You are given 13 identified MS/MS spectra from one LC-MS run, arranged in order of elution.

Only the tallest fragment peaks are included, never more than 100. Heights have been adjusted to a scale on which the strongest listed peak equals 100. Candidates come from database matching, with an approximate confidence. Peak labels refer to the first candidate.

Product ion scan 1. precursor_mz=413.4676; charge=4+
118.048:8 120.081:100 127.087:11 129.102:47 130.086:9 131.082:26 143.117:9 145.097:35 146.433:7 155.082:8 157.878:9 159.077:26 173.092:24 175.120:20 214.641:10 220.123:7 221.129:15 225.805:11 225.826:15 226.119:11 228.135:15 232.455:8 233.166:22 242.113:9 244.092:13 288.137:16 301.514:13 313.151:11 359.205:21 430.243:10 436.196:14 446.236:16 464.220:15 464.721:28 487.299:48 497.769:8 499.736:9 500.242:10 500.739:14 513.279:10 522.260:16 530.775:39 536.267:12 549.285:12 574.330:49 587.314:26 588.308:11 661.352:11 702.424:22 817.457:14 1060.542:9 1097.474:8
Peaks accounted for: 120.081 -> F immonium; 574.330 -> y5; 487.299 -> y4; 129.102 -> y1-H2O; 530.775 -> y9++; 145.097 -> a2; 587.314 -> y10++; 159.077 -> internal TG; 131.082 -> internal TG-CO; 173.092 -> b2; 702.424 -> y6; 522.260 -> y9-NH3++; 228.135 -> internal LN; 817.457 -> y7; 244.092 -> internal NE; 313.151 -> b4-H2O; 1060.542 -> y9; 130.086 -> y1-NH3; 155.082 -> b2-H2O
Leading candidate: ATGTFLNEDKSPSRK
Certainty: 0.99
PTMs: none; Elemental formula: C70H115N21O25; Order not fixed by the main ion series: A1-T2, G3-F5, N7-E8, P12-K15

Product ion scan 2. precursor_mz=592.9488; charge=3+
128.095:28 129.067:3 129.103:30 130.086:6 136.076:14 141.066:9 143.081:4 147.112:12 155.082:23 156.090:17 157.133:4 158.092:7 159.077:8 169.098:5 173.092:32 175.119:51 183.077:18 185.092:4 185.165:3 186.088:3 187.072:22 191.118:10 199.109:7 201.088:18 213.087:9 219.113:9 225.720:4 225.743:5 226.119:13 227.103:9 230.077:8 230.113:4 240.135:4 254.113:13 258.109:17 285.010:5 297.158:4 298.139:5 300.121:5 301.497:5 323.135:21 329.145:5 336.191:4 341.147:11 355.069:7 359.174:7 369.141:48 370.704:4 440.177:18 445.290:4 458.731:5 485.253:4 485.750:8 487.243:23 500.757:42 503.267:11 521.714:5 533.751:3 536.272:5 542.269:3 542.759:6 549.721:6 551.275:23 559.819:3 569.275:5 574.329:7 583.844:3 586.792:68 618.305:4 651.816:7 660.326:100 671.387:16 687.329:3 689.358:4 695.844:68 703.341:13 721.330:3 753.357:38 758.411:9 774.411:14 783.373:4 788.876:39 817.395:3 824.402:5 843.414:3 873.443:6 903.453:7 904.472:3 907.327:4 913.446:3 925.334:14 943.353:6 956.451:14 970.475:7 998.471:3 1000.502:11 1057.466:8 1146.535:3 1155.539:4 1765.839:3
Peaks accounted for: 660.326 -> y12++; 586.792 -> y11++; 695.844 -> y13++; 175.119 -> y1; 369.141 -> b4-H2O; 788.876 -> y15++; 753.357 -> y14++; 173.092 -> a2; 551.275 -> y10++; 487.243 -> y9++; 187.072 -> internal AD; 183.077 -> b2-H2O; 201.088 -> b2; 440.177 -> b5-H2O; 258.109 -> internal EQ; 956.451 -> y9-NH3; 703.341 -> y6; 254.113 -> b3-H2O; 191.118 -> internal AF-CO; 219.113 -> internal AF; 1057.466 -> b11-NH3; 159.077 -> internal AD-CO; 651.816 -> y12-NH3++; 158.092 -> y1-NH3; 542.759 -> y10-NH3++; 824.402 -> y16++; 458.731 -> y8++; 329.145 -> internal AEQ; 143.081 -> internal AA; 485.253 -> y4-H2O; 1155.539 -> y11-NH3; 230.113 -> internal EQ-CO; 186.088 -> internal QG; 687.329 -> y13-NH3++; 542.269 -> y10-H2O++
Leading candidate: EAADAFAQGGRAEQAER
Certainty: 0.99
PTMs: none; Elemental formula: C72H113N25O28; Order not fixed by the main ion series: G10-R11, A12-E16

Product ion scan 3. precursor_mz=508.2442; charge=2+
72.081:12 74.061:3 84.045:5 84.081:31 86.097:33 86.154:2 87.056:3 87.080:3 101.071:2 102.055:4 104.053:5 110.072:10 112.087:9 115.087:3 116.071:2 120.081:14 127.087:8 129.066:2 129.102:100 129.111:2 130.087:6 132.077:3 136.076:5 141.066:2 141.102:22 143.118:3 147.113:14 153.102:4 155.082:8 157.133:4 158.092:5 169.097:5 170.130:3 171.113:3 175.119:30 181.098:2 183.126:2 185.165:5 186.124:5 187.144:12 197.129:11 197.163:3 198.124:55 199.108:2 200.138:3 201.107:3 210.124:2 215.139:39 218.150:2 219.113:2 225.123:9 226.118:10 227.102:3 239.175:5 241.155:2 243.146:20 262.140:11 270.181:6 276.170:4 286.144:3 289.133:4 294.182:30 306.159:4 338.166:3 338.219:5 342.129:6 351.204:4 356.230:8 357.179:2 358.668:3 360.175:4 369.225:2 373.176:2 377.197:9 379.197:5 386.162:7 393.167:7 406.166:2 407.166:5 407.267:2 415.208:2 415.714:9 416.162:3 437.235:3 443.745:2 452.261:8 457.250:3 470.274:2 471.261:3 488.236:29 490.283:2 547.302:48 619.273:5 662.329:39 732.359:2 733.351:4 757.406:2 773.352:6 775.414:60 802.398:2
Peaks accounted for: 129.102 -> y1-H2O; 215.139 -> a2; 86.097 -> L/I immonium; 84.081 -> K-NH3 immonium; 488.236 -> y4; 147.113 -> y1; 262.140 -> y2; 225.123 -> b2-H2O; 773.352 -> y7; 130.087 -> y1-NH3; 379.197 -> b4-H2O; 84.045 -> E-H2O immonium; 104.053 -> M immonium; 619.273 -> y5; 102.055 -> a1; 358.668 -> y6++; 373.176 -> y3-H2O
Leading candidate: ELGPMPEDK
Certainty: 0.99
PTMs: none; Elemental formula: C43H70N10O16S; Order not fixed by the main ion series: E1-L2, P6-E7

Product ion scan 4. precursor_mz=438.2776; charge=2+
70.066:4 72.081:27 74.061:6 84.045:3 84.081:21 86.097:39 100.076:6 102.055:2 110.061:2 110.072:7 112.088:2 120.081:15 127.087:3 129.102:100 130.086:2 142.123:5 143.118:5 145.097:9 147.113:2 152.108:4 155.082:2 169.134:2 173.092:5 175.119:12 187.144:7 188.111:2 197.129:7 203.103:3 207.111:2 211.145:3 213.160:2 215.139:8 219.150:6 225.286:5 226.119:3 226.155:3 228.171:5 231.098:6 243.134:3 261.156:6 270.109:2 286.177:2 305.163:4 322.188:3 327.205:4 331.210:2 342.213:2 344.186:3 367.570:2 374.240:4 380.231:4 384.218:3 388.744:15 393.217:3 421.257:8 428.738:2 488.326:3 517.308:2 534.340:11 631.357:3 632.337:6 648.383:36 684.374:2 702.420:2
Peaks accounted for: 86.097 -> L/I immonium; 648.383 -> y5; 72.081 -> V immonium; 84.081 -> K-NH3 immonium; 120.081 -> F immonium; 388.744 -> y6++; 175.119 -> y1; 534.340 -> y4; 421.257 -> y3; 219.150 -> b4-H2O++; 228.171 -> b2; 380.231 -> y6-NH3++; 327.205 -> internal NLV; 305.163 -> y2-NH3; 322.188 -> y2; 211.145 -> b2-NH3; 631.357 -> y5-NH3; 112.088 -> R-NH3 immonium; 342.213 -> b3; 213.160 -> internal LV
Leading candidate: VKNLVFR
Certainty: 0.99
PTMs: none; Elemental formula: C41H70N12O9; Order not fixed by the main ion series: none

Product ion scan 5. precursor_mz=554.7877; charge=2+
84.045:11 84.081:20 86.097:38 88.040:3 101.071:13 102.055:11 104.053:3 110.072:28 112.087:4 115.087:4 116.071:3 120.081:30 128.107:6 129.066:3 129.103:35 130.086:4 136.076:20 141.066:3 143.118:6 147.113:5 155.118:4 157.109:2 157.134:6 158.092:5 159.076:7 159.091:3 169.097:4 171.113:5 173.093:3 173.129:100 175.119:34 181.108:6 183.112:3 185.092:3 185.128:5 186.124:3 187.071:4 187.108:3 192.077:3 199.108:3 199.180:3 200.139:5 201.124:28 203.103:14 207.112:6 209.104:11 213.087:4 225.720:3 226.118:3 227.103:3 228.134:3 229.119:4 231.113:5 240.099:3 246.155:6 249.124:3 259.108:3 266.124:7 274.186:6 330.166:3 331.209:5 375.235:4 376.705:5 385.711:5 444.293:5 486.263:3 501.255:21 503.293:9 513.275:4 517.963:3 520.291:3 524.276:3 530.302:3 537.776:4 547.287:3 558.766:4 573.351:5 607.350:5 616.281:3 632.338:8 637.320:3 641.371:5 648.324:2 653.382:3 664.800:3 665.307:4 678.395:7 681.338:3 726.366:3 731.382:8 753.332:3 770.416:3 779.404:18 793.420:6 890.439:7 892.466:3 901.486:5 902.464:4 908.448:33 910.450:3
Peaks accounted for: 173.129 -> a2; 175.119 -> y1; 908.448 -> y7; 120.081 -> F immonium; 201.124 -> b2; 779.404 -> y6; 101.071 -> Q immonium; 84.045 -> E-H2O immonium; 102.055 -> E immonium; 503.293 -> y4; 632.338 -> y5; 890.439 -> y7-H2O; 274.186 -> y2; 158.092 -> y1-NH3; 112.087 -> R-NH3 immonium; 375.235 -> y3; 183.112 -> b2-H2O; 330.166 -> b3; 486.263 -> y4-NH3; 157.109 -> y1-H2O
Leading candidate: TVEFEQTVR
Certainty: 0.99
PTMs: none; Elemental formula: C48H77N13O17; Order not fixed by the main ion series: T1-V2
Further peaks fit a co-eluting peptide: LRGEGKEVDAYIVGR [z=3] - 331.209 -> y3; 444.293 -> y4; 513.275 -> b5; 641.371 -> b6; 678.395 -> y6; 770.416 -> b7; 793.420 -> y7

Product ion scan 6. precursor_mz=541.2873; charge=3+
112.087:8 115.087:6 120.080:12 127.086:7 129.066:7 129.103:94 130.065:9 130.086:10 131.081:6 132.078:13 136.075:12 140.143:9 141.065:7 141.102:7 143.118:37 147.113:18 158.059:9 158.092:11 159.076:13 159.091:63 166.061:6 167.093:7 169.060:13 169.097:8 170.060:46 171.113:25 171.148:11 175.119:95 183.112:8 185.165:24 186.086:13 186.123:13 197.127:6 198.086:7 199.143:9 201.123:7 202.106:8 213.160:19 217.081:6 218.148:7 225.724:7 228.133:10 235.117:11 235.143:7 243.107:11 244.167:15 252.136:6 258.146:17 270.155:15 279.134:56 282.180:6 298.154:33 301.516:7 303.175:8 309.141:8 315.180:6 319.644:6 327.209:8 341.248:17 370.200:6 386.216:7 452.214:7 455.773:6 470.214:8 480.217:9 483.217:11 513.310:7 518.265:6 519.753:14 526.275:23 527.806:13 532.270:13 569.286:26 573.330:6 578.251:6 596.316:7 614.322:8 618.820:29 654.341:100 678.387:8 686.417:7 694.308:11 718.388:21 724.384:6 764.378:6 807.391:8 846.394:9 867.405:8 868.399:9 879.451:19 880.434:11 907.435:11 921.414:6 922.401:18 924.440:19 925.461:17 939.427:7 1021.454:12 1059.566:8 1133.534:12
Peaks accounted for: 654.341 -> y12++; 175.119 -> y1; 159.091 -> W immonium; 298.154 -> b2-NH3; 618.820 -> y11++; 569.286 -> y10++; 718.388 -> y13++; 922.401 -> y8-NH3; 519.753 -> y9++; 136.075 -> Y immonium; 1021.454 -> y9-NH3; 158.092 -> b2++; 112.087 -> R-NH3 immonium; 470.214 -> y8++; 386.216 -> b3; 939.427 -> y8; 252.136 -> y4++; 315.180 -> b2; 921.414 -> y8-H2O; 724.384 -> b13++
Leading candidate: WKAVVVGSYERGDR
Certainty: 0.99
PTMs: none; Elemental formula: C72H112N22O21; Order not fixed by the main ion series: G7-E10, R11-D13

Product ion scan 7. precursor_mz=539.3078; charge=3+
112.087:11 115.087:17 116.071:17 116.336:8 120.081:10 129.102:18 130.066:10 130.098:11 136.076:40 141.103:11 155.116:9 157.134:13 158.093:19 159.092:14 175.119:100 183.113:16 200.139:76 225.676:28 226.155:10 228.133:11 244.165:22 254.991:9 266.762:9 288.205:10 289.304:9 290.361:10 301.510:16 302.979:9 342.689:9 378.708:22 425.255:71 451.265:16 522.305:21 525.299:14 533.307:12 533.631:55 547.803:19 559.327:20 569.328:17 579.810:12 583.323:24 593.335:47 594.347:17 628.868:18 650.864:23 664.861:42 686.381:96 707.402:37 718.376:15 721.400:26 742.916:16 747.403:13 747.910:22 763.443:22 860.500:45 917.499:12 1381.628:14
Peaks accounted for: 175.119 -> y1; 686.381 -> y12-NH3++; 200.139 -> a2; 425.255 -> y11+++; 533.631 -> precursor-NH3+++; 593.335 -> y5; 860.500 -> y8; 664.861 -> b12++; 136.076 -> Y immonium; 721.400 -> b13++; 583.323 -> b11++; 763.443 -> y7; 378.708 -> b6++; 522.305 -> y4; 559.327 -> y10++; 158.093 -> y1-NH3; 547.803 -> b10++; 628.868 -> y11-NH3++; 451.265 -> y3; 742.916 -> y13-NH3++; 533.307 -> precursor-H2O+++; 228.133 -> b2; 112.087 -> R-NH3 immonium; 288.205 -> y2
Leading candidate: NIDRTRPGLAAYLR
Certainty: 0.99
PTMs: none; Elemental formula: C70H118N24O20; Order not fixed by the main ion series: N1-I2, T5-R6, G8-L9

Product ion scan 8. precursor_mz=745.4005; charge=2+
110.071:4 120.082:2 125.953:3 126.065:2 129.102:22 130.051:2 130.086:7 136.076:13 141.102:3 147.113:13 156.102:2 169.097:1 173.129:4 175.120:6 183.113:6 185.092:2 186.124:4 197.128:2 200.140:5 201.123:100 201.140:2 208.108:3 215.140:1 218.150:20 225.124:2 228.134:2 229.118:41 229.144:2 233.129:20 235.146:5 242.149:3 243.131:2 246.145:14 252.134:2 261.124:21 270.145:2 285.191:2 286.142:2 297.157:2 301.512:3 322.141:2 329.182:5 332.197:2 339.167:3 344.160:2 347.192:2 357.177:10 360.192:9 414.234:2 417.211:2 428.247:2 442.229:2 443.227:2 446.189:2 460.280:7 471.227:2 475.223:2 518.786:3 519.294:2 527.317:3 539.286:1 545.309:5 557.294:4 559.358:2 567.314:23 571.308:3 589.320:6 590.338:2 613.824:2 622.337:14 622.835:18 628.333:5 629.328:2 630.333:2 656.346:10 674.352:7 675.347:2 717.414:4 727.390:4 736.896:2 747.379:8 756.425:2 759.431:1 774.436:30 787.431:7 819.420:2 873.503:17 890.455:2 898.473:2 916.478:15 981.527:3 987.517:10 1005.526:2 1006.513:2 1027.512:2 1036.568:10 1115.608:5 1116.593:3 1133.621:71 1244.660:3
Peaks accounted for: 201.123 -> a2; 1133.621 -> y10; 229.118 -> b2; 774.436 -> y7; 567.314 -> y10++; 129.102 -> y1-H2O; 261.124 -> internal PY; 218.150 -> y2; 233.129 -> internal PY-CO; 622.835 -> y11-NH3++; 873.503 -> y8; 622.337 -> y11-H2O++; 147.113 -> y1; 136.076 -> Y immonium; 1036.568 -> y9; 357.177 -> b3; 360.192 -> internal PYV; 130.086 -> y1-NH3; 460.280 -> y4; 674.352 -> internal PYVGKE; 589.320 -> y5; 1115.608 -> y10-H2O; 200.140 -> y2-H2O; 545.309 -> internal PYVGK; 329.182 -> a3; 717.414 -> y6; 186.124 -> internal GK; 1244.660 -> y11-NH3; 571.308 -> y5-H2O; 1116.593 -> y10-NH3; 518.786 -> y9++; 339.167 -> b3-H2O; 242.149 -> internal LQ; 347.192 -> y3; 285.191 -> internal VGK; 417.211 -> internal PYVG; 756.425 -> y7-H2O; 428.247 -> y8-H2O++; 414.234 -> internal VGKE; 201.140 -> y2-H2O iso1
Leading candidate: DLQPYVGKELEAK
Certainty: 0.99
PTMs: none; Elemental formula: C67H108N16O22; Order not fixed by the main ion series: D1-L2

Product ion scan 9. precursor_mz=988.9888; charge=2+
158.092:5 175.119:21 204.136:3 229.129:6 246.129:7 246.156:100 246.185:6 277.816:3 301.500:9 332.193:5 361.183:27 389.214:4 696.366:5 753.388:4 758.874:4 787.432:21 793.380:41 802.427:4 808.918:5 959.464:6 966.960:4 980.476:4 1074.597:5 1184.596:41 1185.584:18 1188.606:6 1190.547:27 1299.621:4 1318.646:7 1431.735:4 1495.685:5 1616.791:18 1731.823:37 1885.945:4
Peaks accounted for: 246.156 -> y2; 1184.596 -> y11; 793.380 -> b7; 1731.823 -> b16; 1190.547 -> b11; 361.183 -> y3; 175.119 -> y1; 787.432 -> y7; 1616.791 -> b15; 229.129 -> y2-NH3; 158.092 -> y1-NH3; 980.476 -> precursor-NH3++; 1299.621 -> y12
Leading candidate: SYTLGRDPQGDVVIDDAR
Certainty: 0.90
PTMs: none; Elemental formula: C83H133N25O31; Order not fixed by the main ion series: S1-R6, P8-D11, V12-D15

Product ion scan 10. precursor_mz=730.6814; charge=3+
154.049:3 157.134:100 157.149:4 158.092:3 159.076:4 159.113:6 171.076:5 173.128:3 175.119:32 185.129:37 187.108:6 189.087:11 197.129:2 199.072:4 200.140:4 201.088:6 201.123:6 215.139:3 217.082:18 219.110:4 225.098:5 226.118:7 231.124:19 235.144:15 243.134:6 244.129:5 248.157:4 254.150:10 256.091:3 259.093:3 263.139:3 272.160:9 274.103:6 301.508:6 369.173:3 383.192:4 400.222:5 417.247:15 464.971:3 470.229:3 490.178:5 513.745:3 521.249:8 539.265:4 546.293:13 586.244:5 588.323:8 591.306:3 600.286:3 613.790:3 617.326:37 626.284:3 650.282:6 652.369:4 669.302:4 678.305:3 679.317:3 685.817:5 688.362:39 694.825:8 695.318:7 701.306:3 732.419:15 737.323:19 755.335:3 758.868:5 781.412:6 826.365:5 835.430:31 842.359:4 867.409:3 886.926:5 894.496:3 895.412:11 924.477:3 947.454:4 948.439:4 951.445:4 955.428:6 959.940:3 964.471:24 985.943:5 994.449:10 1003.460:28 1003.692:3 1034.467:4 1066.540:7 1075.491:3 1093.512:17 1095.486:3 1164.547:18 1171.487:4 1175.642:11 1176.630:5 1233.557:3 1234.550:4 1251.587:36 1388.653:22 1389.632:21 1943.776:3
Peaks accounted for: 157.134 -> a2; 688.362 -> y6; 617.326 -> y5; 185.129 -> b2; 1251.587 -> y11; 175.119 -> y1; 835.430 -> y7; 1003.460 -> y18++; 964.471 -> y8; 1388.653 -> y12; 1164.547 -> y10; 217.082 -> internal SE; 1093.512 -> y9; 417.247 -> y3; 546.293 -> y4; 189.087 -> internal SE-CO; 895.412 -> y16++; 994.449 -> y18-H2O++; 254.150 -> b3-H2O; 272.160 -> b3; 694.825 -> y12++; 201.088 -> internal AE; 274.103 -> internal SEG; 243.134 -> internal EL; 201.123 -> internal LS; 758.868 -> y13++; 685.817 -> y12-H2O++; 244.129 -> internal DK; 400.222 -> y3-NH3; 225.098 -> internal HS; 1234.550 -> y11-NH3; 199.072 -> internal SE-H2O; 383.192 -> b4-H2O; 947.454 -> y8-NH3; 669.302 -> b13-H2O++; 159.076 -> internal GT; 678.305 -> b13++; 215.139 -> internal EL-CO; 613.790 -> b12++; 256.091 -> internal SEG-H2O; 513.745 -> b10++; 959.940 -> y17++; 1233.557 -> y11-H2O; 173.128 -> internal LS-CO; 259.093 -> internal EE; 1075.491 -> y9-H2O; 470.229 -> b9++; 158.092 -> y1-NH3
Leading candidate: ALSEGTDKHSAEEFAAELER
Certainty: 0.99
PTMs: none; Elemental formula: C92H144N26O36; Order not fixed by the main ion series: A1-L2, G5-D7, L18-E19
Further peaks fit a co-eluting peptide: YVAKELGYAEGDIEFKETK [z=3] - 263.139 -> b2; 652.369 -> y5; 781.412 -> y6; 894.496 -> y7; 924.477 -> b8; 1066.540 -> y9

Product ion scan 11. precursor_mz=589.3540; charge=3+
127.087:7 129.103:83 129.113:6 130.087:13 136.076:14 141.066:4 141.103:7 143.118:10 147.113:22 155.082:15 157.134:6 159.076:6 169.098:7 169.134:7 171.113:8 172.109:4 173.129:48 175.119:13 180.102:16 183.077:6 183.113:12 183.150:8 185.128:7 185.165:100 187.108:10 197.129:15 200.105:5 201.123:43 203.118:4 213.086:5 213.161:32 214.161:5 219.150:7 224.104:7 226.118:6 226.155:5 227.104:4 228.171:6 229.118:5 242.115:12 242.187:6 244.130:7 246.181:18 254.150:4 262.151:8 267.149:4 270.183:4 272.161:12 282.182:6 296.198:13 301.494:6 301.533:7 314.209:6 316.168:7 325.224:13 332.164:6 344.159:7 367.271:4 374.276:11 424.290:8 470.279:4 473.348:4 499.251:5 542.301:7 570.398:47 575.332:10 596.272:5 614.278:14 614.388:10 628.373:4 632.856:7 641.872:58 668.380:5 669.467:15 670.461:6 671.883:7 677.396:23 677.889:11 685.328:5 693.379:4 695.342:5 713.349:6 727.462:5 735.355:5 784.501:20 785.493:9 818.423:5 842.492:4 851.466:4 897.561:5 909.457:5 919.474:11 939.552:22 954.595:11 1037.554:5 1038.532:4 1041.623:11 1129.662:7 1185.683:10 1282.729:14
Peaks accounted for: 185.165 -> a2; 129.103 -> y1-H2O; 641.872 -> y13++; 570.398 -> y5; 213.161 -> b2; 677.396 -> y14++; 147.113 -> y1; 784.501 -> y7; 246.181 -> y2; 669.467 -> y6; 1282.729 -> y13; 130.087 -> y1-NH3; 296.198 -> b3-H2O; 325.224 -> internal PVK; 242.115 -> internal PGS; 272.161 -> internal TVA; 374.276 -> y3; 1041.623 -> y10; 954.595 -> y9; 1185.683 -> y12; 424.290 -> internal VPVK; 224.104 -> internal PGS-H2O; 632.856 -> y13-H2O++; 226.118 -> internal APG; 228.171 -> y2-H2O; 314.209 -> b3; 668.380 -> y14-H2O++; 897.561 -> y8; 499.251 -> internal PGSSGI; 254.150 -> internal TVA-H2O; 851.466 -> b10-H2O; 473.348 -> y4
Leading candidate: LVTVAPGSSGIDVPVKVK
Certainty: 0.99
PTMs: none; Elemental formula: C80H140N20O24; Order not fixed by the main ion series: L1-V2, G7-S8

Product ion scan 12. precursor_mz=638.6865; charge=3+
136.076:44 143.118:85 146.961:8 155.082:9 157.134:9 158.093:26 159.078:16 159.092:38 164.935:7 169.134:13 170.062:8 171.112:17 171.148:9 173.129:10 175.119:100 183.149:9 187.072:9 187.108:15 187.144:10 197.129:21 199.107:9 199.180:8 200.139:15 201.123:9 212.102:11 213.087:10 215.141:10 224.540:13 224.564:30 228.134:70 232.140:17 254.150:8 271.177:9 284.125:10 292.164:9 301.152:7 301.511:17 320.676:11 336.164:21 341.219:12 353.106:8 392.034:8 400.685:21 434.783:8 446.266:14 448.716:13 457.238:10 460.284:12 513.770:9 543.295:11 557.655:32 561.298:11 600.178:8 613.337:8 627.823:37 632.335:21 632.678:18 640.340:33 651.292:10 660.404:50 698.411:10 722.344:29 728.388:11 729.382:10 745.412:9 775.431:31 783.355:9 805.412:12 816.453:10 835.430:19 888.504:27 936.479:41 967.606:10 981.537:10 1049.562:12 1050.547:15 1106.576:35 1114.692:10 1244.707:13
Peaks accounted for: 175.119 -> y1; 660.404 -> y6; 627.823 -> b10++; 557.655 -> y14+++; 775.431 -> y7; 158.093 -> y1-NH3; 400.685 -> b6++; 336.164 -> b5++; 632.678 -> precursor-H2O+++; 448.716 -> b7-NH3++; 460.284 -> y4; 805.412 -> b14-NH3++; 1114.692 -> y10; 513.770 -> b8++; 271.177 -> y2-NH3
Leading candidate: QDRRDELLLDSITALR
Certainty: 0.90
PTMs: none; Elemental formula: C80H140N26O28; Order not fixed by the main ion series: Q1-D2, R3-D5, S11-I12, T13-L15

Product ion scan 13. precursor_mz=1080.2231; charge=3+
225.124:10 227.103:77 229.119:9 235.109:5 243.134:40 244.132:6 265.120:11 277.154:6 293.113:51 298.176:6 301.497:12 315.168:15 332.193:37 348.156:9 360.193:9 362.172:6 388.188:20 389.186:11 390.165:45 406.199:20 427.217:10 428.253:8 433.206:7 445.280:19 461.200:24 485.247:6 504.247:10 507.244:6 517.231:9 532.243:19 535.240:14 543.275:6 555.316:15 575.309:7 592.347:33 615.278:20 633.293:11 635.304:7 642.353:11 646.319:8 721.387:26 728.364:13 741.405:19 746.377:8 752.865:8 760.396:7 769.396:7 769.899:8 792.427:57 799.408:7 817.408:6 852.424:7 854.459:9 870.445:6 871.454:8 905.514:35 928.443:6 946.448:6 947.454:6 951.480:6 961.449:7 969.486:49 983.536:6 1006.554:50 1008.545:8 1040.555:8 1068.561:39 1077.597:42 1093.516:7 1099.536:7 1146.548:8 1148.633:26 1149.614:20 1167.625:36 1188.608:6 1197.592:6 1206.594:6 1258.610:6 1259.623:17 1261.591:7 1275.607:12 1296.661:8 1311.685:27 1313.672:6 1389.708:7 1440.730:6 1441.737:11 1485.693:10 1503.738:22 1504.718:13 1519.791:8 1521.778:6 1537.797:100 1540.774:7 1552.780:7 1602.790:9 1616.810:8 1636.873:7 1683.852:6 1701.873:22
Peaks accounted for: 1537.797 -> y14; 227.103 -> internal EP; 792.427 -> y7; 293.113 -> internal YE; 1006.554 -> y9; 390.165 -> internal YEP; 1077.597 -> y10; 243.134 -> b2; 332.193 -> y3; 905.514 -> y8; 592.347 -> y5; 1311.685 -> y12; 1148.633 -> y11; 721.387 -> y6; 461.200 -> internal PEYA; 1503.738 -> b13; 1701.873 -> b15; 388.188 -> b3-H2O; 406.199 -> b3; 445.280 -> y4; 532.243 -> internal PEYAA; 1259.623 -> b23++; 315.168 -> y3-NH3; 555.316 -> internal PSLEK; 535.240 -> b4; 1275.607 -> b11; 265.120 -> internal YE-CO; 1441.737 -> y13 iso1; 225.124 -> b2-H2O; 1485.693 -> b13-H2O; 504.247 -> internal EFLN; 427.217 -> internal EPSL; 517.231 -> b4-H2O; 348.156 -> internal AEF; 1602.790 -> b14; 229.119 -> internal ID; 1519.791 -> y14-H2O; 769.899 -> y14++ iso1; 428.253 -> y4-NH3; 1146.548 -> b10; 760.396 -> y14-H2O++; 1636.873 -> y15; 961.449 -> b8; 575.309 -> y5-NH3; 769.396 -> y14++; 1440.730 -> y13; 1683.852 -> b15-H2O; 507.244 -> a4; 298.176 -> internal PSL; 277.154 -> internal LY; 235.109 -> internal YA
Leading candidate: ELYEPSLEKGEIDVVPEYAATLAEFLNAK
Certainty: 0.99
PTMs: none; Elemental formula: C148H228N32O49; Order not fixed by the main ion series: E1-L2, P5-E8, K9-G10, I12-D13, N27-K29

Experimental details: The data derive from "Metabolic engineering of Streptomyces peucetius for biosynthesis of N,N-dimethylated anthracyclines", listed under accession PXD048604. Organism(s): Streptomyces peucetius subsp. caesius. Protein cleavage by trypsin. Instrument and fragmentation method: Q Exactive HF, HCD.